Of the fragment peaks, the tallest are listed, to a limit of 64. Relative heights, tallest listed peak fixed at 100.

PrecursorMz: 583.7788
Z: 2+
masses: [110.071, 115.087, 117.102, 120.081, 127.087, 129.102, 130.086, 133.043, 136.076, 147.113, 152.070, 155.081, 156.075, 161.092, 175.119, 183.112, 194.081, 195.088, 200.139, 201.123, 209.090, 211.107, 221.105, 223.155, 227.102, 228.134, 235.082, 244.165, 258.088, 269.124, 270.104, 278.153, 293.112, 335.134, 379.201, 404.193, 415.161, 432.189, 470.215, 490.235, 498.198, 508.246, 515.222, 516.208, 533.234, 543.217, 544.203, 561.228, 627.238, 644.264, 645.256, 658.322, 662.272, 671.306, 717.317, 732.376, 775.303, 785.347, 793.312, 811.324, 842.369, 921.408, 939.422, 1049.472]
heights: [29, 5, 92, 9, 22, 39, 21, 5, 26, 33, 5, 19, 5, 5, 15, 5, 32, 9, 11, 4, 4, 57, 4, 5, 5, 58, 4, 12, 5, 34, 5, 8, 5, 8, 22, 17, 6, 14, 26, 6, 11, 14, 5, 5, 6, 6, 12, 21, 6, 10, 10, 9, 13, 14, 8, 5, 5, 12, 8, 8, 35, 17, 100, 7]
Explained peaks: {"147.113": "y(1) +K", "278.153": "y(2) +M", "379.201": "y(3) +T", "508.246": "y(4) +E", "671.306": "y(5) +Y", "785.347": "y(6) +N", "842.369": "y(7) +G", "939.422": "y(8) +P", "470.215": "y(8)(2+)", "228.134": "b(2) +VQ", "129.102": "y(1)-H2O", "130.086": "y(1)-NH3", "490.235": "y(4)-H2O", "921.408": "y(8)-H2O", "1049.472": "y(9)-H2O", "211.107": "b(2)-NH3", "200.139": "a(2)", "127.087": "int PG-CO", "155.081": "int PG", "269.124": "int PGN", "293.112": "int YE", "335.134": "int GNY", "432.189": "int PGNY", "561.228": "int PGNYE", "136.076": "Imm-Y"}
Assignment: VQPGNYETMK
Certainty: 0.99
Other candidates: n/a
Modifications: none
Formula: C50H79N13O17S
Theoretical neutral mass: 1165.5438 Da
Error: -0.6 ppm
Intensity explained: 60%
Bond coverage: 8 of 9
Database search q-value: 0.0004
Order not shown by the fragments: V1-Q2

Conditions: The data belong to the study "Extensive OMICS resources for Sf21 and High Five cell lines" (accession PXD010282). The study's record names Spodoptera frugiperda and Trichoplusia ni. Sample conditions: strain: Sf21; material: cells; extract: tryptic peptides, high pH reversed-phase prefractionated; method: MaxQuant Andromeda peak list, HCD FTMS. Enzymatic digestion was performed using trypsin. The peak lists were processed by MaxQuant, which moves fragments of known charge to their 1+ m/z.